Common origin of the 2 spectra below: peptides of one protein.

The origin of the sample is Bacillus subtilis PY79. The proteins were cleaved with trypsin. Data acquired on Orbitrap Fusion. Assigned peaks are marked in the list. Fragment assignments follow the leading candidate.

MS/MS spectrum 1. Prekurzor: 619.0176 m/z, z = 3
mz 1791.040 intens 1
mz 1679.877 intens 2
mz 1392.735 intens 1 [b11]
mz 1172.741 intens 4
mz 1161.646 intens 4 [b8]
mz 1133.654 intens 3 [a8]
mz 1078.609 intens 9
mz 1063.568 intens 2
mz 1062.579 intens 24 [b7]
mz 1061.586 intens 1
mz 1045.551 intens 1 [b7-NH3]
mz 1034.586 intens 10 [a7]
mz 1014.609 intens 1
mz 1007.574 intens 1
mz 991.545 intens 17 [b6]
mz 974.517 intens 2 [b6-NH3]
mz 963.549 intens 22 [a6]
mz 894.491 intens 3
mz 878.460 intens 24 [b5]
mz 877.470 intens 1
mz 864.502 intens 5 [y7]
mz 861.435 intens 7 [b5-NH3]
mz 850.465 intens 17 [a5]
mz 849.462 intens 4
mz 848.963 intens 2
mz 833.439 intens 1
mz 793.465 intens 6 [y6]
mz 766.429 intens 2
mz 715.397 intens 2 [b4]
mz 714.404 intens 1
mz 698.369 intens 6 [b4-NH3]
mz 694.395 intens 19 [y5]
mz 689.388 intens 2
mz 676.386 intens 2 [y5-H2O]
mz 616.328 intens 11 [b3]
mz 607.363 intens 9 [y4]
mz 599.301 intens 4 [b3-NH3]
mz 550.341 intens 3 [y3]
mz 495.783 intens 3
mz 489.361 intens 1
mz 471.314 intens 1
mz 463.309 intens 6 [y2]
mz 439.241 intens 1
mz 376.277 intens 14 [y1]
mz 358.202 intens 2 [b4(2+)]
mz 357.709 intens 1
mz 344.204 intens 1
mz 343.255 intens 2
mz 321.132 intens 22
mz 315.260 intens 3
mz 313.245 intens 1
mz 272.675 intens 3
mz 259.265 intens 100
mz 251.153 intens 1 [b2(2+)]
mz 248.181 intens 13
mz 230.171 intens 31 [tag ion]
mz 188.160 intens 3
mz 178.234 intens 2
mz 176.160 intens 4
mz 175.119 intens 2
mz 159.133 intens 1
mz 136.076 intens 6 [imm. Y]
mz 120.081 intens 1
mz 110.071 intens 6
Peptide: (+229.16)-DRDVYIAVSGSSK(+229.16)
Probability correct: 0.99

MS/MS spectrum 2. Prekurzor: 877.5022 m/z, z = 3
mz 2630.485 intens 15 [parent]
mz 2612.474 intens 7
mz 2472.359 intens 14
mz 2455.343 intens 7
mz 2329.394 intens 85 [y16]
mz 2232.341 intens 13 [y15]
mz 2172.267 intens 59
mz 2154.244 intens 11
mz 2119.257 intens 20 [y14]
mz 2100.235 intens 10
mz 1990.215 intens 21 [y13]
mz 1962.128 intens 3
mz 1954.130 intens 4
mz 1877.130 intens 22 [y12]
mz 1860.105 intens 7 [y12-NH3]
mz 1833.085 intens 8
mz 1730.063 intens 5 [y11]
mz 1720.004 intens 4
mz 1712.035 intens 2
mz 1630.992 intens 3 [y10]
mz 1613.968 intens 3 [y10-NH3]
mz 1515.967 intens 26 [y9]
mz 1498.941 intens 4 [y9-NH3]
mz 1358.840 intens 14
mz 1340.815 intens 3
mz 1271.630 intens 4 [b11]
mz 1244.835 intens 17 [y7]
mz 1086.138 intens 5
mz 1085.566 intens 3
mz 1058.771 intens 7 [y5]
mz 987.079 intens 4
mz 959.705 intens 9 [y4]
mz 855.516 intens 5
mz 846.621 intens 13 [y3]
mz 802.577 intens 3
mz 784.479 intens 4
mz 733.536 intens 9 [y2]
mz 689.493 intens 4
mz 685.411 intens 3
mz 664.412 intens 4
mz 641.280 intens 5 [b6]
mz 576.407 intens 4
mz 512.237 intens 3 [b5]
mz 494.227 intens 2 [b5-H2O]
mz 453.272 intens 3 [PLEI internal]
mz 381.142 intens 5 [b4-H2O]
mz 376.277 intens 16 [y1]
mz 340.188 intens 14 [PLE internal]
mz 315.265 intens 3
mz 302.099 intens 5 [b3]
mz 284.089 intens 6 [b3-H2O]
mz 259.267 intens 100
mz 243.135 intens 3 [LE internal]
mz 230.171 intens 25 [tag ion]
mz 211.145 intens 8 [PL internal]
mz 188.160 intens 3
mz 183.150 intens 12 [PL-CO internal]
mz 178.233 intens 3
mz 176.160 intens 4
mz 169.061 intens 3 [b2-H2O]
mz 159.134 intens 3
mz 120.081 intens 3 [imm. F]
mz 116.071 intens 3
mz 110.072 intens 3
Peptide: EGDPLEIFVDRDGEVILK(+229.16)K(+229.16)
Probability correct: 0.99

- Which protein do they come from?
  Stage V sporulation protein T (spoVT, P37554).

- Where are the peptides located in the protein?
  EGDPLEIFVDRDGEVILKK (30-48), DRDVYIAVSGSSK (78-90).

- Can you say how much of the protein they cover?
  32 of the 178 residues, or 18%.